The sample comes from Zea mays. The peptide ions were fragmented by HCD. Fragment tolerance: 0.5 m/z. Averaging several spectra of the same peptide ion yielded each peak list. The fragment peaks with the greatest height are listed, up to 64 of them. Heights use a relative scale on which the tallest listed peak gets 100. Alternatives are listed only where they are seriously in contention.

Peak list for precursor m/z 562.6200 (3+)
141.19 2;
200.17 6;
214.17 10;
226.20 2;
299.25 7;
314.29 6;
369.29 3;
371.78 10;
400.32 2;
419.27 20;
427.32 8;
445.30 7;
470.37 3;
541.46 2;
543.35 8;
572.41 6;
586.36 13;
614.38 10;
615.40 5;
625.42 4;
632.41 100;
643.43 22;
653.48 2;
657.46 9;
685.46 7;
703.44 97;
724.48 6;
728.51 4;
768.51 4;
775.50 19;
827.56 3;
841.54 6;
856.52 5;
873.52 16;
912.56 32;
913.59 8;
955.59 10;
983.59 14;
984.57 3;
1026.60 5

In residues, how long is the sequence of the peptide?
18 residues in total.

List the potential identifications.
AKDEAAGVAVAAAAAEDR
Conf.: 99%

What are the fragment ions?
| m/z | ion |
|---|---|
| 200.17 | b2 |
| 371.78 | b8++ |
| 419.27 | y3 |
| 427.32 | b4-NH3 |
| 543.35 | y5-H2O |
| 586.36 | b6 or y13++ |
| 614.38 | y6-H2O |
| 632.41 | y6 |
| 643.43 | b7 |
| 685.46 | y7-H2O |
| 703.44 | y7 |
| 724.48 | b8-H2O |
| 856.52 | y9-NH3 |
| 873.52 | y9 |
| 912.56 | b10 |
| 913.59 | b10 isotope |
| 955.59 | a11 |
| 983.59 | b11 |
| 984.57 | b11 isotope |

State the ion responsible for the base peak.
The peak at m/z 632.41 is assigned to y6, which represents the last 6 residues (AAAEDR), charge 1+.

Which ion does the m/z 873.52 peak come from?
The signal at m/z 873.52 is annotated y9: the last 9 residues (VAAAAAEDR), charge 1+.

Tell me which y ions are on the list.
y3, y6, y7 and y9.